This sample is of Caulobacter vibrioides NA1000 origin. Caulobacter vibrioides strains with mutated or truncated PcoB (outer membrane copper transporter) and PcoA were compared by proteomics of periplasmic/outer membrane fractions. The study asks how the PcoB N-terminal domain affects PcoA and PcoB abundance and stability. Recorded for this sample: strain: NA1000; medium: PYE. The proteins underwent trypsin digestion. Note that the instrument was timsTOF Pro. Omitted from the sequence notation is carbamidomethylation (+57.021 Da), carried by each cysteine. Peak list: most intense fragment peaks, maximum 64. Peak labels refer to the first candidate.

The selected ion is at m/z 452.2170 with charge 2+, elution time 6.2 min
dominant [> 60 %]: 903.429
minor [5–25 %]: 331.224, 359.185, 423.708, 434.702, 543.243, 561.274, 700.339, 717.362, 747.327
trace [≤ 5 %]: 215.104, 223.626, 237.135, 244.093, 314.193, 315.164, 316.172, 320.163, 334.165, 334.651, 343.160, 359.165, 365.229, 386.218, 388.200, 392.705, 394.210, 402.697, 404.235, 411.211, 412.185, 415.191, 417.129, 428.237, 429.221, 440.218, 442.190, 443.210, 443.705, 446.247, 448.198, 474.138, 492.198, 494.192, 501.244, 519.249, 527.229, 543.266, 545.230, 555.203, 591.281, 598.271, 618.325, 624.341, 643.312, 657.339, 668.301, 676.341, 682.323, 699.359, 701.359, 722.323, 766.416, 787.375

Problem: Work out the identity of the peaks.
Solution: 244.093 = b3; 314.193 = y2-NH3; 315.164 = a4; 331.224 = y2; 343.160 = b4; 359.185 = y6^2; 415.191 = y7-NH3^2; 423.708 = y7^2; 428.237 = y3-H2O; 429.221 = y3-NH3; 443.210 = precursor-H2O^2; 443.705 = precursor-NH3^2; 446.247 = y3; 543.266 = y4-H2O; 555.203 = b6-H2O; 561.274 = y4; 643.312 = y5-NH3; 699.359 = y6-H2O; 700.339 = y6-NH3; 717.362 = y6; 903.429 = precursor

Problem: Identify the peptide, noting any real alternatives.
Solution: GEGVDDRR (0.99)

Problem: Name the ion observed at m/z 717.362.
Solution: m/z: 717.362 | Ion: y6 | Description: the last 6 residues (GVDDRR), charge 1+

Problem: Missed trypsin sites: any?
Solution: Yes; the enzyme missed 1, after R7.

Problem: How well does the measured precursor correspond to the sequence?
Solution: Error -1.3 ppm vs. calculated m/z 452.2176.

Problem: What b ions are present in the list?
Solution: b3 and b4.